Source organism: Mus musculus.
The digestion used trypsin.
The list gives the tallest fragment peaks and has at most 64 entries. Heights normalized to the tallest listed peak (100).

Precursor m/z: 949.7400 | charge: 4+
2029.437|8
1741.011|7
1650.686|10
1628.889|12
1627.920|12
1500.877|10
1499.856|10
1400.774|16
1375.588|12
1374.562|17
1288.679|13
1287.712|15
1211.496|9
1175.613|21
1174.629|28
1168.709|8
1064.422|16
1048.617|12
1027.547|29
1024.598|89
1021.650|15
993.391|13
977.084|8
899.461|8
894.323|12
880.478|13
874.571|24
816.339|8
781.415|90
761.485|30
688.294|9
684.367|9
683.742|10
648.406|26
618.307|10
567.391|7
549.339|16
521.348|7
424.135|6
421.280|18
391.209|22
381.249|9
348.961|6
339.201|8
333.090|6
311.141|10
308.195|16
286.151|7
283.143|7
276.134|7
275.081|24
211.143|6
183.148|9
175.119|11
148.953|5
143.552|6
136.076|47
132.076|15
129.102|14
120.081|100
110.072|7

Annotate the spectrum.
[(120.081, "F immonium"), (781.415, "y6"), (1024.598, "y18²⁺"), (136.076, "Y immonium"), (1027.547, "y8"), (1174.629, "y9"), (275.081, "b2"), (391.209, "y6²⁺"), (421.280, "internal PPII"), (1374.562, "b11"), (1400.774, "y11"), (308.195, "internal PPI"), (549.339, "internal PPIIGA"), (1064.422, "b9"), (1287.712, "y10"), (880.478, "y7"), (993.391, "b8"), (894.323, "b7"), (1627.920, "y14"), (175.119, "y1"), (311.141, "internal FY"), (1499.856, "y12"), (684.367, "y5"), (1211.496, "b10"), (183.148, "internal PI-CO"), (381.249, "internal PIIG"), (816.339, "b14-H2O²⁺"), (276.134, "internal FAG"), (1741.011, "y15"), (286.151, "y2-NH3"), (110.072, "H immonium"), (283.143, "internal FY-CO"), (211.143, "internal PI")]

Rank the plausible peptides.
{"NC[+57.0215]FGDYHVAFYFAGVPPIIGAVILFFVPLMHQR": 0.99}

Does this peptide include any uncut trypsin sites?
Zero.

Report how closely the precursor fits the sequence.
The deviation from the calculated m/z of 949.7387 is +1.3 ppm.

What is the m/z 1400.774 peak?
The peak at m/z 1400.774 is y11: the last 11 residues (ILFFVPLMHQR), charge 1+.